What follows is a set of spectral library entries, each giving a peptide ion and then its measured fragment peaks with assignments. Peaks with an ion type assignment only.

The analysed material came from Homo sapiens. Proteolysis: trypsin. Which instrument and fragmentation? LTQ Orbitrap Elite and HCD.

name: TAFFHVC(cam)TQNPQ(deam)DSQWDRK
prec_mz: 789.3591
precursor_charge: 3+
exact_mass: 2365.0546
productMz: [120.0810, 129.1020, 145.0975, 173.0924, 199.1072, 227.1028, 303.2135, 320.1614, 342.1304, 410.2118, 418.2445, 432.2033, 467.7217, 531.2700, 571.7645, 580.7713, 595.2626, 603.7755, 637.7913, 703.3573, 731.9975, 783.6890, 819.4127, 823.8482, 832.3599, 863.3855, 881.8982, 917.4112, 934.4381, 941.9103, 946.4291, 950.4260, 964.4425, 1023.9584, 1024.4581, 1032.4460, 1046.4692, 1063.4780, 1074.4760, 1092.4952, 1097.4900, 1097.9907, 1142.5199, 1160.5344, 1189.5197, 1206.5387, 1257.5475, 1274.5778]
i: [40.2, 8.3, 47.5, 46.4, 11.0, 12.0, 36.2, 23.1, 17.6, 16.6, 11.3, 14.3, 8.9, 10.0, 11.3, 97.7, 8.8, 10.0, 13.9, 39.3, 9.1, 18.2, 43.1, 7.9, 20.8, 22.0, 25.2, 8.1, 64.1, 7.6, 14.1, 37.6, 17.7, 13.6, 21.3, 9.7, 7.6, 24.6, 10.8, 29.1, 9.6, 16.6, 12.2, 100.0, 8.7, 51.5, 7.8, 21.2]
label: ["imm F", "y1-H2O", "a2", "b2", "internal PQ(deam)-CO", "internal PQ(deam)", "y2", "b3", "internal PQ(deam)D", "y6(2+)", "y3", "b7(2+)", "y7(2+)", "internal FFHV", "y9-H2O(2+)", "y9(2+)", "b10-NH3(2+)", "b10(2+)", "y10(2+)", "b6", "y17(3+)", "precursor-NH3(3+)", "y6", "y13-NH3(2+)", "y13(2+)", "b7", "y14(2+)", "y7-NH3", "y7", "y15-NH3(2+)", "b8-H2O", "y15(2+)", "b8", "y16(2+)", "y16(2+) M+1", "b17(2+)", "y8-NH3", "y8", "b9-H2O", "b9", "y17(2+)", "y17(2+) M+1", "y9-H2O", "y9", "b10-NH3", "b10", "y10-NH3", "y10"]
Match confidence: confident